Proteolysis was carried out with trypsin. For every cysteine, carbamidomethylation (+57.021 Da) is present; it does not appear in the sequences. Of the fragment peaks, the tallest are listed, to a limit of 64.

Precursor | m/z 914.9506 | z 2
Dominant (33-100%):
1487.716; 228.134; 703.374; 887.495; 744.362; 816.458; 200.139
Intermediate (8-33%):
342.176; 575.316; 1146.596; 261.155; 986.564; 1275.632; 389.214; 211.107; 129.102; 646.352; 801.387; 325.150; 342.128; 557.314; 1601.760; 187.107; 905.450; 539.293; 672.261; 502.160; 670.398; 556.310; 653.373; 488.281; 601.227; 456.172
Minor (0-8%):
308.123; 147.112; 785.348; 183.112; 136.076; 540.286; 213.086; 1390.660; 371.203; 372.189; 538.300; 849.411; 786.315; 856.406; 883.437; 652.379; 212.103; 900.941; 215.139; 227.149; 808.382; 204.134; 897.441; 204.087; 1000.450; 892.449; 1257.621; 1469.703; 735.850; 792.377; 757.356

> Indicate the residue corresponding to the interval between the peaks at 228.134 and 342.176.
The observed gap, 114.042, agrees with the residue mass of asparagine (N), 114.043.

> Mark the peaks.
- y1 +K, 147.112
- y2 +G, 204.134
- y3 +G, 261.155
- y4 +Q, 389.214
- y5 +V, 488.281
- y6 +S, 575.316
- y7 +A, 646.352
- y8 +G, 703.374
- y9 +L, 816.458
- y10 +A, 887.495
- y11 +V, 986.564
- y12 +C, 1146.596
- y13 +E, 1275.632
- y14 +D, 1390.660
- y15 +P, 1487.716
- y15 2+, 744.362
- y16 +N, 1601.760
- y16 2+, 801.387
- b2 +NL, 228.134
- b3 +N, 342.176
- y1-H2O, 129.102
- y2-NH3, 187.107
- y4-H2O, 371.203
- y4-NH3, 372.189
- y13-H2O, 1257.621
- y15-H2O, 1469.703
- y15-NH3 2+, 735.850
- y16-H2O 2+, 792.377
- y17-NH3 2+, 849.411
- b2-NH3, 211.107
- b3-NH3, 325.150
- a2, 200.139
- int(NP), 212.103
- int(PD), 213.086
- int(PDE), 342.128
- int(NPDE), 456.172
- int(PDEC), 502.160
- int(PDECV), 601.227
- int(PDECVA), 672.261

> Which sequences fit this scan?
NLNPDECVALGASVQGGK
Posterior probability: 99%

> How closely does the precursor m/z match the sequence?
Taking 914.9465 as the calculated m/z, the error equals +4.4 ppm.

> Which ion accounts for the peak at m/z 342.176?
m/z 342.176 = b3; the first 3 residues (NLN), charge 1+.

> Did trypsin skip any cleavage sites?
Zero.